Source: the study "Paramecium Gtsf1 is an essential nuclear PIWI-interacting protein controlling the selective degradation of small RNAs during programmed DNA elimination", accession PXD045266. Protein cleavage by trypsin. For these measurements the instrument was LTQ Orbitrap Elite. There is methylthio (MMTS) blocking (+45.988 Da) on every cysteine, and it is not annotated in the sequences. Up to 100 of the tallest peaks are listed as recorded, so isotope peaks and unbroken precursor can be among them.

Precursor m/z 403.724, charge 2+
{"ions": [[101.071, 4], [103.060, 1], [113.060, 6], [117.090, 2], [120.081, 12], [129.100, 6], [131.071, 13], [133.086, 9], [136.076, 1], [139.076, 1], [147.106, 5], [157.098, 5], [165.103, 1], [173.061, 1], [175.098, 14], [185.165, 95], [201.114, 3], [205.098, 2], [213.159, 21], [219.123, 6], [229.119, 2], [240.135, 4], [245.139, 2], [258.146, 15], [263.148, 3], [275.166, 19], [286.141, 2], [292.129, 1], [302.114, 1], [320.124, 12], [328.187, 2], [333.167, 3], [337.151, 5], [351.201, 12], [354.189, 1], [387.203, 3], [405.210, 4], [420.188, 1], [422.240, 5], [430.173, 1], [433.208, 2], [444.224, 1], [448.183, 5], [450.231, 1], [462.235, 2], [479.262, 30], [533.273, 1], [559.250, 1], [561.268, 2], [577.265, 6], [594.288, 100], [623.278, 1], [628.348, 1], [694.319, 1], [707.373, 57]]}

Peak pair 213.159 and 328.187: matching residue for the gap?
The separation is 115.028, consistent with aspartate (D) at residue mass 115.027.

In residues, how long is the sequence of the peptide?
7 amino acid residues.

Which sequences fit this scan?
VLDGFQK, 0.95

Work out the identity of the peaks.
m/z 101.071: immonium Q
m/z 120.081: immonium F
m/z 185.165: a2
m/z 205.098: int(GF)
m/z 213.159: b2
m/z 229.119: int(LD)
m/z 240.135: y4++
m/z 258.146: y2-NH3
m/z 286.141: int(LDG)
m/z 320.124: int(DGF)
m/z 328.187: b3
m/z 354.189: y6++
m/z 422.240: y3
m/z 433.208: int(LDGF)
m/z 448.183: int(DGFQ)
m/z 462.235: y4-NH3
m/z 479.262: y4
m/z 577.265: y5-NH3
m/z 594.288: y5
m/z 707.373: y6

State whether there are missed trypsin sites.
No.

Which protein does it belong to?
Uncharacterized protein (POCTA_138.1.T0710179, A0A8S1VPL6, Paramecium octaurelia), residues 443 to 449 (shared; other genes: 3).

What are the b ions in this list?
b2 and b3.

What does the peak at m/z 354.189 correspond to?
The identity of the m/z 354.189 peak is y6++: the last 6 residues (LDGFQK), charge 2+.